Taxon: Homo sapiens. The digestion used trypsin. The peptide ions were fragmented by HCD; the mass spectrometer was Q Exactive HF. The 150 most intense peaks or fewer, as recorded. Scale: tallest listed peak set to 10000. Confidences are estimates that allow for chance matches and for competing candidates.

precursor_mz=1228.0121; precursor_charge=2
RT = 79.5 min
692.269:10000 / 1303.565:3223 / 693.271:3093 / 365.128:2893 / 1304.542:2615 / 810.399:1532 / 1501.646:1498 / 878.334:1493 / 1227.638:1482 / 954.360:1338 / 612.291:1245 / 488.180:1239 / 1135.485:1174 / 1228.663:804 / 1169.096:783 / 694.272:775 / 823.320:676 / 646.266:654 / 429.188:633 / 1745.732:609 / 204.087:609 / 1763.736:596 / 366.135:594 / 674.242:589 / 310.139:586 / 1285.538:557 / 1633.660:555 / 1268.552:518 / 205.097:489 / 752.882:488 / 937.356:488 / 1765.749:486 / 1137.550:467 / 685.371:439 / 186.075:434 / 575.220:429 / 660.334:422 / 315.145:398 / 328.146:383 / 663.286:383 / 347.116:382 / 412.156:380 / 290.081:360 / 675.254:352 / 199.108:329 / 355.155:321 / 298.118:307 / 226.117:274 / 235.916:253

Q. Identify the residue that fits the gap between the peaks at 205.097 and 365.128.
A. The gap is 160.031, which matches cysteine (C) with carbamidomethylation, residue mass 160.031.

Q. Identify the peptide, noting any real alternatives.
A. QWNYAC[Carbamidomethyl]MPTPQSLGEPTEC[Carbamidomethyl]W
Chance of being right: 99%
Other candidates: none in contention

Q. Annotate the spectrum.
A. {"199.108": "PT internal", "205.097": "y_1+", "226.117": "PQ internal", "290.081": "EC[Carbamidomethyl] internal", "298.118": "b_2-NH3+", "315.145": "b_2+", "347.116": "y_2-H2O+", "365.128": "y_2+", "366.135": "y_2+ iso1", "412.156": "b_3-NH3+", "429.188": "b_3+", "488.180": "PTEC[Carbamidomethyl] internal", "575.220": "b_4-NH3+", "646.266": "b_5-NH3+", "663.286": "b_5+", "692.269": "y_5+", "693.271": "y_5+ iso1", "694.272": "y_5+ iso2", "823.320": "b_6+", "878.334": "y_7+", "954.360": "b_7+", "1285.538": "y_11-H2O+", "1303.565": "y_11+", "1501.646": "y_13+", "1745.732": "b_15-H2O+", "1763.736": "b_15+"}

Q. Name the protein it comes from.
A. Dermatopontin (DPT, Q07507), residues 72 to 91.

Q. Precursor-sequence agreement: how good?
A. The deviation from the calculated m/z of 1228.0112 is +0.7 ppm.

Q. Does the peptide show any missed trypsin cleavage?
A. None.